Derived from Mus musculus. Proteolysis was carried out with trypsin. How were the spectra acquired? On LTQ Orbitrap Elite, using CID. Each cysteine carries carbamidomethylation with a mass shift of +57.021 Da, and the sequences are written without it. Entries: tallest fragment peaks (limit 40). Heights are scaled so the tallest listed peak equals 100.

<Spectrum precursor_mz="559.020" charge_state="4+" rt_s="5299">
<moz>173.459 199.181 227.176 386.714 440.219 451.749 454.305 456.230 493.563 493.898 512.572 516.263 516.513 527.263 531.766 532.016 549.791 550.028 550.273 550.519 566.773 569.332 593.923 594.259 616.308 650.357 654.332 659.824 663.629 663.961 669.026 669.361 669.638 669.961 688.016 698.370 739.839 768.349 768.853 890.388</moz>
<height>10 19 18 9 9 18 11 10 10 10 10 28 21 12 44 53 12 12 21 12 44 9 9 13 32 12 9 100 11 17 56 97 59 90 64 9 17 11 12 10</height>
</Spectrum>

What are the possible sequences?
LLNLDEGCSVDDVRESFHK
Certainty: 99%
Not ruled out: none found

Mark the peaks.
451.749 y7++, 566.773 y9++, 616.308 y10++, 659.824 y11++, 440.219 y11+++, 739.839 y12++, 493.563 y12+++, 768.349 y13++, 512.572 y13+++, 890.388 y15++, 593.923 y15+++, 669.638 y17+++, 227.176 b2, 454.305 b4, 569.332 b5, 698.370 b6, 199.181 a2, 493.898 y12+++ isotope, 594.259 y15+++ isotope, 768.853 y13++ isotope

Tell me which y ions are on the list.
y7, y9, y10, y11, y12, y13, y15 and y17.

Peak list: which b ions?
b2, b4, b5 and b6.

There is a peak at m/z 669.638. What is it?
The identity of the m/z 669.638 peak is y17+++: the last 17 residues (NLDEGCSVDDVRESFHK), charge 3+.